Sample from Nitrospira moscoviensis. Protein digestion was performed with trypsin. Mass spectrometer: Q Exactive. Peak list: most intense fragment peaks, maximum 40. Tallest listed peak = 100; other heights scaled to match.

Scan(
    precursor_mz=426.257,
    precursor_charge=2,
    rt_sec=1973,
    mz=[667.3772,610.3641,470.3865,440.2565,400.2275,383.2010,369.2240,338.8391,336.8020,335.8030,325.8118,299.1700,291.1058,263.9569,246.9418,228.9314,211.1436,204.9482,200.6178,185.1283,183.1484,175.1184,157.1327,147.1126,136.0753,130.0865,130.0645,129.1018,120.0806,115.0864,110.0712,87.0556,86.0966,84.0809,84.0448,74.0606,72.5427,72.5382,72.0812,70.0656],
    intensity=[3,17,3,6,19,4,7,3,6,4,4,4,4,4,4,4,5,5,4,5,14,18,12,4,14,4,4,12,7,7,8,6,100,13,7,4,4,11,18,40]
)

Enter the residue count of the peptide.
Peptide length = 8 residues.

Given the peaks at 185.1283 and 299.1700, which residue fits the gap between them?
They sit 114.0417 apart, and that matches asparagine (N) (residue mass 114.0429).

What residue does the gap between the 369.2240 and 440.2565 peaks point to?
The interval measures 71.0325 and matches alanine (A), residue mass 71.0371.

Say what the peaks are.
175.1184 → y1
369.2240 → y3
440.2565 → y4
667.3772 → y6
185.1283 → b2
299.1700 → b3
157.1327 → a2
70.0656 → imm P
86.0966 → imm L/I
87.0556 → imm N

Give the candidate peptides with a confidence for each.
ALNLAPPR [0.98]

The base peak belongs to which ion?
At m/z 86.0966: imm L/I, corresponding to the immonium ion of leucine or isoleucine.

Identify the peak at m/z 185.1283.
Assignment for m/z 185.1283: b2, i.e. the first 2 residues (AL), charge 1+.

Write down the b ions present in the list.
b2 and b3.

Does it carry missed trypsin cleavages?
No.